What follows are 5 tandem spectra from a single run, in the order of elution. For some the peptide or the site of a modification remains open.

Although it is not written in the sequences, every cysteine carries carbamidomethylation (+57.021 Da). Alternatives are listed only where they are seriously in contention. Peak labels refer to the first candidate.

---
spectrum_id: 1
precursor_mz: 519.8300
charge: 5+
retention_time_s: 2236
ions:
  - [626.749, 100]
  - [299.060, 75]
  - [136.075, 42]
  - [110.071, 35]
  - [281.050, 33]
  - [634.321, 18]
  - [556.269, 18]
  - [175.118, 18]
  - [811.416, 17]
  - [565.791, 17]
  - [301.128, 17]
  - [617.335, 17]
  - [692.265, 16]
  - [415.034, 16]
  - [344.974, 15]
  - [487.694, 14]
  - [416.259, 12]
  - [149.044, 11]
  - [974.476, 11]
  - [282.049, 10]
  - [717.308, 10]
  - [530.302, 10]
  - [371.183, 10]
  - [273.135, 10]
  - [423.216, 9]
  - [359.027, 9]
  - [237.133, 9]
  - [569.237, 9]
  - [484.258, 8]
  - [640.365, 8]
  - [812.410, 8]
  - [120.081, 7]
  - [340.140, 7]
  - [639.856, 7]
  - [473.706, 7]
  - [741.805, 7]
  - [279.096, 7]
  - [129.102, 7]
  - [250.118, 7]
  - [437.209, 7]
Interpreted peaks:
175.12,y_1 +R
416.26,y_3 +QL
530.30,y_4 +N
617.34,y_5 +S
811.42,y_7 +GH
974.48,y_8 +Y
556.27,y_9++ +H
371.18,y_9+++
110.07,imm(H)
136.08,imm(Y)
Call: (ac)-RVWCDGCYDMVHYGHSNQLR [probable]
Modifications: acetylation on the N-terminus
Precursor mass error: +5.2 ppm
Bonds covered: 7 of 19
Protein match: Ethanolamine-phosphate cytidylyltransferase (PCYT2, Q99447)
Location: 24-43
Species: Homo sapiens
Observed mass: 2594.114 Da

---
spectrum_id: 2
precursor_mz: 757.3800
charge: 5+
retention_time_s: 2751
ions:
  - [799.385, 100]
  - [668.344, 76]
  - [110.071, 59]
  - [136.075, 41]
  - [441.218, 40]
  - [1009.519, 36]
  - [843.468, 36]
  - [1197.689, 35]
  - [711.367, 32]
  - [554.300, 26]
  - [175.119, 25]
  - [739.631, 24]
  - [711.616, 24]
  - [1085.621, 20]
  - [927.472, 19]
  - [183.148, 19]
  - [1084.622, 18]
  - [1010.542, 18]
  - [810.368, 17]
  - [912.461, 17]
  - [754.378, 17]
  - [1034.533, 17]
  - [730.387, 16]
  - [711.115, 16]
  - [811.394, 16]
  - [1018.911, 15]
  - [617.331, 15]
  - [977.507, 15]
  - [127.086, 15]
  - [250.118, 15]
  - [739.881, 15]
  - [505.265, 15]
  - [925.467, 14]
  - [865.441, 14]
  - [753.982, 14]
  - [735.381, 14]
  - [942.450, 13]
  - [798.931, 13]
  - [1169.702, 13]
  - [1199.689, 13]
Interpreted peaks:
175.12,y_1 +R
441.22,y_3 +HE
554.30,y_4 +L
668.34,y_5 +N
799.39,y_6 +M
912.46,y_7 +I
1009.52,y_8 +P
505.27,y_8++
843.47,b_7
942.45,b_16++
925.47,b_23+++
753.98,p-NH3^5
110.07,imm(H)
136.08,imm(Y)
Call: ERPYIIAGLHFDQEVN(deam)HYKGKNYPIMNLHER [outside chance] / ERPYIIAGLHFDQ(deam)EVNHYKGKNYPIMNLHER [outside chance] / ERPYIIAGLHFDQEVNHYKGKN(deam)YPIMNLHER [outside chance] / ERPYIIAGLHFDQEVNHYKGKNYPIMNLHER at M+1 [outside chance]
Protein match: Ethanolamine-phosphate cytidylyltransferase (PCYT2, Q99447)
Location: 241-271
Species: Homo sapiens
Observed mass: 3781.864 Da

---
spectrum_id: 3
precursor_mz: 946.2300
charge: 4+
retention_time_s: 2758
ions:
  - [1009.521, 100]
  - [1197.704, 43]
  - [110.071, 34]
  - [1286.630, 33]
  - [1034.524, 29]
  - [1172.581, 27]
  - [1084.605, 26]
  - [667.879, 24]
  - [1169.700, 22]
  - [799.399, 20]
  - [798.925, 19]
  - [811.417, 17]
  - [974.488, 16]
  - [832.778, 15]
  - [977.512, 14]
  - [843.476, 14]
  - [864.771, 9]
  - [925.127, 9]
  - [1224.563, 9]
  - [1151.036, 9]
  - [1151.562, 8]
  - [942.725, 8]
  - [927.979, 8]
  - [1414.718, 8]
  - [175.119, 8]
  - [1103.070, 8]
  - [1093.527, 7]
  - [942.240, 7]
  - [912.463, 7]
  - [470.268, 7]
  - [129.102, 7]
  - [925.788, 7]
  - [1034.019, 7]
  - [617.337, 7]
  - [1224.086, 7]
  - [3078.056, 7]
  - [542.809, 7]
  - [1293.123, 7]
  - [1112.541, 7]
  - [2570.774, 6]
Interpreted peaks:
175.12,y_1 +R
799.40,y_6
912.46,y_7 +I
1009.52,y_8 +P
1172.58,y_9 +Y
1286.63,y_10 +N
1414.72,y_11 +K
843.48,b_7
832.78,b_21+++
925.13,b_23+++ +NY
1112.54,y_18-H2O++
110.07,imm(H)
Call: ERPYIIAGLHFDQEVNHYKGKNYPIMNLHER [probable]
Modifications: none
Precursor mass error: -1.0 ppm
Bonds covered: 8 of 30
Protein match: Ethanolamine-phosphate cytidylyltransferase (PCYT2, Q99447)
Location: 241-271
Species: Homo sapiens
Observed mass: 3780.891 Da

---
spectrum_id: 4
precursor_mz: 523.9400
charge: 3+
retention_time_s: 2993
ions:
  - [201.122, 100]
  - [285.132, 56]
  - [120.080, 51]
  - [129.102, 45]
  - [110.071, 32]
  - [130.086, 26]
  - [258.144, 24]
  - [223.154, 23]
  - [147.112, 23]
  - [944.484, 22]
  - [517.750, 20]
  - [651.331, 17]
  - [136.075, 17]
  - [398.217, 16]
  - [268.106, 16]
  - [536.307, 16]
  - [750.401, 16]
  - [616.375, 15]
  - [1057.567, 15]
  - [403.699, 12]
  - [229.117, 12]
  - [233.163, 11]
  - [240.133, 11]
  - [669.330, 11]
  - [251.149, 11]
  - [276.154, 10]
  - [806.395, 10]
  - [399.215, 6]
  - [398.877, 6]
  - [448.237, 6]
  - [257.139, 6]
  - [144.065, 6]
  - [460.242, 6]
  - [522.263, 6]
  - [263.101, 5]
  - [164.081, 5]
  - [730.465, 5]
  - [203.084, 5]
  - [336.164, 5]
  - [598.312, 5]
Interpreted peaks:
147.11,y_1 +K
276.15,y_2 +E
536.31,y_4 +FL
651.33,y_5 +D
750.40,y_6 +V
944.48,y_8 +GH
1057.57,y_9 +I
398.88,y_10+++ +H
229.12,b_2 +DL
460.24,b_8++
517.75,b_9++ +D
129.10,y_1-H2O
130.09,y_1-NH3
258.14,y_2-H2O
201.12,a_2
223.15,internal HI-CO
251.15,internal HI
257.14,internal FH-CO
263.10,internal DF
285.13,internal FH
398.22,internal LFH
110.07,imm(H)
120.08,imm(F)
399.22,y_10+++ 13C
Call: DLFHIGHVDFLEK [secure]
Modifications: none
Precursor mass error: -0.4 ppm
Bonds covered: 9 of 12
Protein match: Ethanolamine-phosphate cytidylyltransferase (PCYT2, Q99447)
Location: 223-235
Species: Homo sapiens
Observed mass: 1568.798 Da

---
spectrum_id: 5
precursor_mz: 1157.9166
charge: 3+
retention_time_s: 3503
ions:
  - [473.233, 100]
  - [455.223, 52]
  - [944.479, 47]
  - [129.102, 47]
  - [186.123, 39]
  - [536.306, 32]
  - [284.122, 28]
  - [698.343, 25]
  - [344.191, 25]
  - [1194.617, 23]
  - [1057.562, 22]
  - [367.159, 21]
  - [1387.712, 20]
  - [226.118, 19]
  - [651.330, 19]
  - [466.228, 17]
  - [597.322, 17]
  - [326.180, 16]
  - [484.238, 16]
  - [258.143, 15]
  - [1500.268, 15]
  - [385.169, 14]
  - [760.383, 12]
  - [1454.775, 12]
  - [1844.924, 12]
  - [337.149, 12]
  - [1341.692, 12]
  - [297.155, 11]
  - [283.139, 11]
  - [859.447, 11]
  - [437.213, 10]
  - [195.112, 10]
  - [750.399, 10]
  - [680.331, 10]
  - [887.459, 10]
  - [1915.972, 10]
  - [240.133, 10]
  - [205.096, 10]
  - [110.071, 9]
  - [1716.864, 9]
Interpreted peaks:
536.31,y_4
651.33,y_5 +D
750.40,y_6 +V
887.46,y_7 +H
944.48,y_8 +G
1057.56,y_9 +I
1194.62,y_10 +H
1341.69,y_11 +F
1454.78,y_12 +L
1716.86,y_14 +FD
1844.92,y_16 +GA
1915.97,y_17 +A
1387.71,y_25++
1500.27,y_27++ +PQ
344.19,b_4
473.23,b_5 +E
698.34,b_7 +PQ
129.10,y_1-H2O
258.14,y_2-H2O
326.18,b_4-H2O
455.22,b_5-H2O
680.33,b_7-H2O
186.12,internal GK
226.12,internal PQ
283.14,internal QPG
284.12,internal PGE
385.17,internal PGET
484.24,internal PGETV
597.32,internal PGETVI
110.07,imm(H)
Call: ASGKEPQPGETVIYVAGAFDLFHIGHVDFLEK [probable]
Modifications: none
Precursor mass error: -6.6 ppm
Bonds covered: 15 of 31
Protein match: Ethanolamine-phosphate cytidylyltransferase (PCYT2, Q99447)
Location: 204-235
Species: Homo sapiens
Observed mass: 3470.728 Da

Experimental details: The origin of the sample is Homo sapiens. The peptide ions were fragmented by HCD.